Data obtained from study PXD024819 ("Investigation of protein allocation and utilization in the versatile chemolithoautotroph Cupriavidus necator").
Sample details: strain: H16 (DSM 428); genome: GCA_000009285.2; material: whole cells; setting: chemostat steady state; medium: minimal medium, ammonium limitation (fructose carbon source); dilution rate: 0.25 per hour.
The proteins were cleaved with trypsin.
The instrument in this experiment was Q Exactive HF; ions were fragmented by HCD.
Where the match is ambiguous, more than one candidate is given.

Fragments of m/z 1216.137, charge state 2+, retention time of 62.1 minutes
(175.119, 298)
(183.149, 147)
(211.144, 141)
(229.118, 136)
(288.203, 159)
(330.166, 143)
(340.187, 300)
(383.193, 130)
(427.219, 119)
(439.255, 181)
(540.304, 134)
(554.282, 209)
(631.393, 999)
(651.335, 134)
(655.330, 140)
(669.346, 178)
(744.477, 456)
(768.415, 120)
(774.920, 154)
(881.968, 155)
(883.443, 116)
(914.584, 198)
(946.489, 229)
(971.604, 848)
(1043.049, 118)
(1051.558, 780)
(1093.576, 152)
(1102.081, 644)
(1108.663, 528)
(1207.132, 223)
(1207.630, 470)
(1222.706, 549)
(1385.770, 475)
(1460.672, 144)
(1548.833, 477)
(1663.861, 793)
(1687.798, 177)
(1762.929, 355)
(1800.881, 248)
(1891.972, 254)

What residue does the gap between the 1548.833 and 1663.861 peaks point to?
The spacing of 115.028 matches aspartate (D), whose residue mass is 115.027.

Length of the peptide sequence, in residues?
The peptide is 21 residues long.

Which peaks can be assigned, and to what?
175.12: y_1+; 288.20: y_2+; 631.39: y_5+; 744.48: y_6+; 914.58: y_8+; 971.60: y_9+; 1108.66: y_10+; 1222.71: y_11+; 1385.77: y_12+; 1548.83: y_13+; 774.92: y_13++; 1663.86: y_14+; 1762.93: y_15+; 881.97: y_15++; 1891.97: y_16+; 946.49: y_16++; 1051.56: y_18++; 1102.08: y_19++; 229.12: b_2+; 330.17: b_3+; 427.22: b_4+; 540.30: b_5+; 669.35: b_6+; 768.42: b_7+; 883.44: b_8+; 1460.67: b_12+; 1687.80: b_15+; 1800.88: b_16+; 1043.05: y_18-NH3++; 1093.58: y_19-NH3++; 651.34: b_6-H2O+; 1207.13: precursor-H2O++; 1207.63: precursor-NH3++; 183.15: PI-CO internal; 211.14: PI internal; 340.19: PIE internal; 439.26: PIEV internal; 554.28: PIEVD internal

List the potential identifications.
IDTPIEVDYYNHGGILPFVLR, probability 99%